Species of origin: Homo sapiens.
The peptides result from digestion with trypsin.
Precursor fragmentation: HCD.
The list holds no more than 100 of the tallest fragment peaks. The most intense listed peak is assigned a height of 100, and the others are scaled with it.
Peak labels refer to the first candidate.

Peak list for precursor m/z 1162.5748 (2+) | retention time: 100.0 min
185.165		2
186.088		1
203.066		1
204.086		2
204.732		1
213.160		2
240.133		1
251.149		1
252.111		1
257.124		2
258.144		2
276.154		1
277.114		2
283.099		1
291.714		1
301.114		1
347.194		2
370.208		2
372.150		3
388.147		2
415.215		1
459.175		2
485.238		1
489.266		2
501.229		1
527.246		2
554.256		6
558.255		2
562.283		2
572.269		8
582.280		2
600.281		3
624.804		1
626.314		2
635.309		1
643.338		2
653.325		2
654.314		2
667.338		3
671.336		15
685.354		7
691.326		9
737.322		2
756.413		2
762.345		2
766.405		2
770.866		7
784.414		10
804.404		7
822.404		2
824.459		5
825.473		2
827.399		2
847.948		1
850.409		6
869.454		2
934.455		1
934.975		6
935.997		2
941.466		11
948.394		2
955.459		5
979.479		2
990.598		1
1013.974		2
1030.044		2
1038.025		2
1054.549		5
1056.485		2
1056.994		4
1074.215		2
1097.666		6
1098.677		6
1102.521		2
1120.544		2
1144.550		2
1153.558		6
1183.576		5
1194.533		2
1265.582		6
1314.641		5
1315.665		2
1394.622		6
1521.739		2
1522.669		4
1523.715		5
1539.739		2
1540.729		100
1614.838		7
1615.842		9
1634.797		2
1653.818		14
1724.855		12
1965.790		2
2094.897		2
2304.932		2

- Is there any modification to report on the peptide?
  Yes, it is modified: deamidation on Q16.

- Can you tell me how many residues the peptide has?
  21 residues.

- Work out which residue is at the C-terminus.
  Lysine, symbol K.

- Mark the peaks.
  a2	185.165
internal GQ	186.088
internal SD	203.066
b2	213.160
internal IH	251.149
internal GQA	257.124
y2-18	258.144
y2	276.154
internal DGQ	301.114
y3	347.194
internal GQAL	370.208
internal DGQA	372.150
internal SDGQ	388.147
b4	415.215
y5	562.283
b6-18	582.280
a7	643.338
b7-18	653.325
b7-17	654.314
b7	671.336
y6	691.326
internal PEMEIH	737.322
y13-17^2+	762.345
b8-18	766.405
y13^2+	770.866
b8	784.414
y7	804.404
y14^2+	827.399
y8	941.466
y17^2+	955.459
y9	1054.549
y19^2+	1056.485
y19^2+ M+1	1056.994
precursor-18^2+	1153.558
y10	1183.576
y11	1314.641
y13-17	1523.715
y13	1540.729
b15-18	1615.842
y14	1653.818
y15	1724.855

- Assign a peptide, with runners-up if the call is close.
  LVSDGQALPEMEIHLQ[Deamidated]TNAEK (very likely)